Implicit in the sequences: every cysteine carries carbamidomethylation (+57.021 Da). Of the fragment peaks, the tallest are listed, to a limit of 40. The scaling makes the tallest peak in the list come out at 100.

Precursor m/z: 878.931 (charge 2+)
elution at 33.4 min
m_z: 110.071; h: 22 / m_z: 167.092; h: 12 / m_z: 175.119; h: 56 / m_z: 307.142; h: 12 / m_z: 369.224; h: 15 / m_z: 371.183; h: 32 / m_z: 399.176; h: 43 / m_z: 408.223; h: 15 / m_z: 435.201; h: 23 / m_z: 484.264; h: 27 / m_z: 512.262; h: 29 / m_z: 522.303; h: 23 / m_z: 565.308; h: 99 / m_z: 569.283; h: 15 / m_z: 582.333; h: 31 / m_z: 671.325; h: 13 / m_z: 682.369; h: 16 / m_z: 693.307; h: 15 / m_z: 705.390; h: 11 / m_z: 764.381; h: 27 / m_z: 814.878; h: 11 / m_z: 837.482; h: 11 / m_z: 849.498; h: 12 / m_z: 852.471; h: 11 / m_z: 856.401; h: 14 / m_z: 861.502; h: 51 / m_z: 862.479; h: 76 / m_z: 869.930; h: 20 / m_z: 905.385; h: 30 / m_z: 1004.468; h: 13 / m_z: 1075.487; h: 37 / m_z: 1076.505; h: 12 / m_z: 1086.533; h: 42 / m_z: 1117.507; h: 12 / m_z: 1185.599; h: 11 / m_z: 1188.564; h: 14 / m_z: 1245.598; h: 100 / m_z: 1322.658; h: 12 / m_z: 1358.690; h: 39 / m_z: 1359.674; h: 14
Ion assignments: 307.142 = y2 +CK, 435.201 = y4 +GA, 671.325 = y6 +VH, 905.385 = y8 +PD[Cation:Na], 1004.468 = y9 +V, 1075.487 = y10 +A, 1188.564 = y11 +I, 1245.598 = y12 +G, 1358.690 = y13 +I, 399.176 = b4, 512.262 = b5 +I, 569.283 = b6 +G, 682.369 = b7 +I, 852.471 = b9 +AV, 1086.533 = b11 +PD[Cation:Na], 1185.599 = b12 +V, 1322.658 = b13 +H, 371.183 = a4, 484.264 = a5, 869.930 = p-18^2, 110.071 = Imm-H
Ranked matches: {"GFGHIGIAVPDVHGACK + a sodium ion in place of a proton (+21.982 Da) (site open)": 0.90}
Precursor neutral mass: 1755.847 Da

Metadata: Source organism: Bos taurus. Sample details: strain: Holstein; material: rumen epithelium. Enzyme: trypsin. The mass spectrometer used was Q Exactive HF, with HCD as the fragmentation method.